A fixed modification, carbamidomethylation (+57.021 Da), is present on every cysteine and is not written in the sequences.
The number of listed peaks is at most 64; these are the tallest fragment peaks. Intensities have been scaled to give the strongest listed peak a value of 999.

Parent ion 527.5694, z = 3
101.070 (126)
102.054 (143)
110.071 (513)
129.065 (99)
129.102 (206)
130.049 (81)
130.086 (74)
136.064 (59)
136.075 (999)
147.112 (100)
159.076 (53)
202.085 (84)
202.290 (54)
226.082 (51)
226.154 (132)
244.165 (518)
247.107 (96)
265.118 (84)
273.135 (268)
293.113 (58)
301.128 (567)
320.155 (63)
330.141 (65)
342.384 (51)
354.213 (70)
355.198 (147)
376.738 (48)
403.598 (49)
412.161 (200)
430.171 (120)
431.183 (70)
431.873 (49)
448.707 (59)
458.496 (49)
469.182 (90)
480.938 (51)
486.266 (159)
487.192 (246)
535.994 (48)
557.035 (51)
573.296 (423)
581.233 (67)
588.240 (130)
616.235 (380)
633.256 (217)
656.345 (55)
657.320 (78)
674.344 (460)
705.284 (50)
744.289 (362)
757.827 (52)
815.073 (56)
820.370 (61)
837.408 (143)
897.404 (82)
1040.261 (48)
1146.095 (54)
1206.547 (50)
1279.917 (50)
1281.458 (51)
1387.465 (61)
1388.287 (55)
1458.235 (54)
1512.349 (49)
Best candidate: HYEGEQYTSNQPK (secure)
Mods: none
Molecular formula: C68H97N19O25
Precursor error: -2.5 ppm
Bond coverage: 10 of 12
Measured neutral mass: 1579.686 Da
Residues whose order the peaks leave open: H1-Y2, N10-Q11
Peak assignments: Imm-Q 101.070, Imm-E 102.054, Imm-H 110.071, y1-H2O 129.102, y1-NH3 130.086, Imm-Y 136.075, y1 147.112, y2-H2O 226.154, y2 244.165, internal YT-H2O 247.107, internal YT 265.118, a2 273.135, internal YE 293.113, b2 301.128, internal SNQ 330.141, y3-H2O 354.213, y3-NH3 355.198, b3-H2O 412.161, b3 430.171, b4-H2O 469.182, y4 486.266, b4 487.192, y5 573.296, a5 588.240, b5 616.235, y6-NH3 657.320, y6 674.344, b6 744.289, y7 837.408

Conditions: Sample conditions: run type: standard. Method used for fragmentation: HCD. Origin: chemical peptide synthesis.